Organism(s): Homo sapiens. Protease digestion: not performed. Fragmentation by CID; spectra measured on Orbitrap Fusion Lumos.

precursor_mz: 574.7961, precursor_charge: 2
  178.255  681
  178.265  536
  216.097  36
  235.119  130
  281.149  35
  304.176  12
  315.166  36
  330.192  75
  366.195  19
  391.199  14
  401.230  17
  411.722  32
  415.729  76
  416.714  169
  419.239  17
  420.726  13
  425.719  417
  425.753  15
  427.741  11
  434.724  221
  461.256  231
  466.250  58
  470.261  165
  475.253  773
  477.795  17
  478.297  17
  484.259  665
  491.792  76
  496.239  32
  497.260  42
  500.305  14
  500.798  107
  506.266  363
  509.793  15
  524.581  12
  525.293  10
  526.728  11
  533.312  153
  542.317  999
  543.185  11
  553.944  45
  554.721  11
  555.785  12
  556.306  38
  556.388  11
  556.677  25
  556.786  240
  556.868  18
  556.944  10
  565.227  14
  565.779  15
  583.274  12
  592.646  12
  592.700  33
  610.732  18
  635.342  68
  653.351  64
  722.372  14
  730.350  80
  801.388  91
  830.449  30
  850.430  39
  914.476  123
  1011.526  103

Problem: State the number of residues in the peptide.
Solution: Number of residues: 10.

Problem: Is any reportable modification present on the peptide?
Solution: No, there is none to report.

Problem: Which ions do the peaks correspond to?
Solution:
ion	m/z
y2 +VY	281.149
y4 +SQ	496.239
y6 +PH	730.350
y7 +A	801.388
y8 +I	914.476
y9 +P	1011.526
y9++	506.266
b2 +HP	235.119
b4 +IA	419.239
b6 +PH	653.351
b8++ +SQ	434.724
b9++ +V	484.259
y3-H2O	391.199
y9-H2O++	497.260
b3-H2O	330.192
b4-H2O	401.230
b6-H2O	635.342
b7-H2O	722.372
b8-H2O	850.430
b8-H2O++	425.719
b9-H2O++	475.253
internal SQ	216.097
internal SQV	315.166

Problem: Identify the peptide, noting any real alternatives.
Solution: HPIAPHSQVY, 0.99

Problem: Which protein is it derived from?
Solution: Palmdelphin (PALMD, Q9NP74), residues 464 to 473.

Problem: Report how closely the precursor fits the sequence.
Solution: The error is +0.2 ppm relative to the theoretical m/z of 574.7960.